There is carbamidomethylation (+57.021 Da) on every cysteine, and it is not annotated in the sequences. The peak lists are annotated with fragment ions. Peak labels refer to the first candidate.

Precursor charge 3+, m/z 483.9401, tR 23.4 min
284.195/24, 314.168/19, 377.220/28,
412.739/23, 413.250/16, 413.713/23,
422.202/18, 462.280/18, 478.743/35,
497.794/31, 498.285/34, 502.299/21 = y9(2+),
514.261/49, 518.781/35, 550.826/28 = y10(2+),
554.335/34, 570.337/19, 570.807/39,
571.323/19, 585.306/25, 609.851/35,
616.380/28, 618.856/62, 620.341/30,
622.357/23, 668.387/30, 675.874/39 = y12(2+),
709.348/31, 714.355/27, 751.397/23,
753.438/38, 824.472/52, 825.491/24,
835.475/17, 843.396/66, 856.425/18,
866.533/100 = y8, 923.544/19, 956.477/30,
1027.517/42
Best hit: VSYPHPALEPVLK (90%)
Modifications: none; Formula: C69H108N16O18; Theoretical neutral mass: 1448.8028 Da; Intensity explained: 15%; Bond coverage: 4 of 12; Protein match: DNA polymerase III subunit alpha (dnaE, Q1D042); Position in protein: 669-681; Species: Myxococcus xanthus; Precursor neutral mass: 1448.798 Da
Probably co-isolated: IVELAVAHQIVTR (3+, m/z 483.62): 616.380 is y5; 753.438 is y6; 824.472 is y7; 923.544 is y8

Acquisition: Sample source (organism): Myxococcus xanthus DK 1622. Conditions of this sample: strain: DK1622 background; material: cells. The digestion used trypsin. MS/MS on Orbitrap Exploris 480, fragmentation by HCD.